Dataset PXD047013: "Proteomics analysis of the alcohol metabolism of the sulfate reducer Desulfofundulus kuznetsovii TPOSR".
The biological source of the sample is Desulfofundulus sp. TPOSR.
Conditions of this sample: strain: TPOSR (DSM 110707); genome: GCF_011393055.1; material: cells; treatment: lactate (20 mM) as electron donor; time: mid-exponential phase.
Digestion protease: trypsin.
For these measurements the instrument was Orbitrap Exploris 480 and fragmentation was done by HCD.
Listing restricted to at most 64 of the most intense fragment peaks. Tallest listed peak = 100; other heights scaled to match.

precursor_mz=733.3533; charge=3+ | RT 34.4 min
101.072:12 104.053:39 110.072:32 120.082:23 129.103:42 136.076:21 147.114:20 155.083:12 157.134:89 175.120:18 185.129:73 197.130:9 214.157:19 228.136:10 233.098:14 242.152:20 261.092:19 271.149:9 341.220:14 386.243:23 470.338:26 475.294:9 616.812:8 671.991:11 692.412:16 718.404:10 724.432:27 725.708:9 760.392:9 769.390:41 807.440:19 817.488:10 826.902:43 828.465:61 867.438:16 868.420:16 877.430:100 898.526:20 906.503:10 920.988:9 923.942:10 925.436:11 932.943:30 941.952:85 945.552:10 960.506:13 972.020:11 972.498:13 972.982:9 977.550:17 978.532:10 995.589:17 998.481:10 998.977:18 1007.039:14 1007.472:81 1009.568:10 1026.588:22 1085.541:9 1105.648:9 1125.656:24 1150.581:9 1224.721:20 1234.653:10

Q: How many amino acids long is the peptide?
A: It contains 19 residues.

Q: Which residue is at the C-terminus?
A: K = lysine.

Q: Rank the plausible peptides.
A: ALMETN[+0.9840]GDMEKAVDFLREK (90%)

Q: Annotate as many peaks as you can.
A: 877.43 is y15++, 157.13 is a2, 941.95 is y16++, 1007.47 is y17++, 185.13 is b2, 826.90 is y14++, 129.10 is y1-H2O, 769.39 is y13++, 104.05 is immonium M, 932.94 is y16-H2O++, 120.08 is immonium F, 147.11 is y1, 261.09 is int(ME), 807.44 is y6, 977.55 is y8, 692.41 is y5, 868.42 is y15-H2O++, 233.10 is int(ME-CO), 906.50 is y7, 1105.65 is y9, 760.39 is y13-H2O++

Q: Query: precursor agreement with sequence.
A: By calculation the m/z is 733.3538, which means an error of -0.7 ppm.